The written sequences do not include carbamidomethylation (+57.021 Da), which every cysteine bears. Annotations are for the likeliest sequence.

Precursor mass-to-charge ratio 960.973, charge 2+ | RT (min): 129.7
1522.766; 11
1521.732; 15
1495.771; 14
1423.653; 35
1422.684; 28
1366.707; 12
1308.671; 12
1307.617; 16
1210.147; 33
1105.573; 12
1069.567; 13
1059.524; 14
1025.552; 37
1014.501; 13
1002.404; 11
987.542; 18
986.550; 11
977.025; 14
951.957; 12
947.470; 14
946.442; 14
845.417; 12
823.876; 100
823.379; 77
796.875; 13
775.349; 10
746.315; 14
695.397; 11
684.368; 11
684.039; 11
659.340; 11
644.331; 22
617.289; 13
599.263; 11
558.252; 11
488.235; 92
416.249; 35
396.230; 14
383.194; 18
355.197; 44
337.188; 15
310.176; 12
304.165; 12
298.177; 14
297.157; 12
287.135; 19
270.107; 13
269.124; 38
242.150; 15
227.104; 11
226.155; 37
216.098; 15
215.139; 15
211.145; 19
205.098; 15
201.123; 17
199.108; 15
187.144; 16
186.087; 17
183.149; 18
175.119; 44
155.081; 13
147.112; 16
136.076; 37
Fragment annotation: 488.235 (y4) | 617.289 (y5) | 746.315 (y6) | 946.442 (y8) | 1059.524 (y9) | 1307.617 (y11) | 1422.684 (y12) | 1521.732 (y13) | 186.087 (b2) | 287.135 (b3) | 599.263 (y5-H2O) | 269.124 (b3-H2O) | 270.107 (b3-NH3) | 383.194 (b4-NH3) | 845.417 (b8-NH3) | 951.957 (p-H2O++) | 337.188 (int(EPK-H2O)) | 355.197 (int(EPK))
Match: QGTIVDTFLTVEEPKED, probability 99%
Molecular formula: C84H133N19O32
Bond coverage: 10 of 16
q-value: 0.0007
Species: Mus musculus
Observed mass: 1919.931 Da
Residues whose order the peaks leave open: Q1-G2, T7-F8, T10-V11, P14-D17

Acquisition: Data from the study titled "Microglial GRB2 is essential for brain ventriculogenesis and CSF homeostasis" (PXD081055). Species sampled: Mus musculus. Sample conditions: material: whole brain; genotype: wild type (Grb2 fl/fl control). The peptides result from digestion with trypsin. Mass spectrometer Q Exactive Plus, fragmentation HCD.